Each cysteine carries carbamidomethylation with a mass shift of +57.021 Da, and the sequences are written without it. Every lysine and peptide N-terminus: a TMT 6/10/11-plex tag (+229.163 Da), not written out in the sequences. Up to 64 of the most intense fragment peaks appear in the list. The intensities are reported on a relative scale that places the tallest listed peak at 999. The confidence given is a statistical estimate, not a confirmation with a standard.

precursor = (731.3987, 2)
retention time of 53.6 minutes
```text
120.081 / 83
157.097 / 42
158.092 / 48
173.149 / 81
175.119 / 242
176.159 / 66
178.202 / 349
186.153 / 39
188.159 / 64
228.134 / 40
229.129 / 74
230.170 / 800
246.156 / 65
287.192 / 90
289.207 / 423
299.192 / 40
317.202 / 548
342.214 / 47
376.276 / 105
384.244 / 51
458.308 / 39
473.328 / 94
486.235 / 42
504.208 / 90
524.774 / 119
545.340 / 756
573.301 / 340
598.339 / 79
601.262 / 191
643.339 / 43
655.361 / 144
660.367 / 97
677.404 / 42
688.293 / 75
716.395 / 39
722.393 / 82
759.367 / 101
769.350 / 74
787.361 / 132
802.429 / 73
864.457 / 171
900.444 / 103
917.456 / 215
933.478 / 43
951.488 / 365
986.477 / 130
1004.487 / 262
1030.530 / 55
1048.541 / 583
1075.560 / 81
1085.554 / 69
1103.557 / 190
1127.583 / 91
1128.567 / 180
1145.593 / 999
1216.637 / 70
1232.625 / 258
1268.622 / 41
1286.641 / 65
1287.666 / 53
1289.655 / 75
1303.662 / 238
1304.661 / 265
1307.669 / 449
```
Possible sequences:
#1 SPPSGFDSVIAR | 99%
Modified residues: only the fixed ones
Elemental formula: C62[13C]4H105N16[15N]O20
Calculated monoisotopic mass: 1460.7826 Da
Mass error: +0.1 ppm
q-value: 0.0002
Protein match: Protein mono-ADP-ribosyltransferase PARP3 (Parp3, Q3ULW8)
Protein positions: 461-472
Protein's organism: Mus musculus
Observed mass: 1460.783 Da
Residues the ladder does not order: none
Annotation:
mz,ion
120.081,imm F
158.092,y1-17
175.119,y1
229.129,y2-17
230.170,whole tag
246.156,y2
289.207,a1
317.202,b1
342.214,y3-17
458.308,y4
486.235,int. PPSGF
504.208,int. PSGFD
524.774,y10^2
545.340,y5
573.301,y11^2
598.339,b4
601.262,int. PPSGFD
643.339,y6-17
655.361,b5
660.367,y6
722.393,precursor-18^2
802.429,b6
864.457,y8
917.456,b7
933.478,y9-18
951.488,y9
986.477,b8-18
1004.487,b8
1030.530,y10-18
1048.541,y10
1075.560,a9
1085.554,b9-18
1103.557,b9
1127.583,y11-18
1128.567,y11-17
1145.593,y11
1216.637,b10
1287.666,b11

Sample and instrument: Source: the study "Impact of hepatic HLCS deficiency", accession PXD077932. Species: Mus musculus. Conditions of this sample: run type: fraction series; material: liver; genotype: Hlcs floxed; time: 24 h fasted; tmt mix: eGFP-injected control and iCre-injected Hlcs liver knockout; fraction: 13. Digest: trypsin. Note that the data were acquired on Orbitrap Fusion Lumos with HCD fragmentation.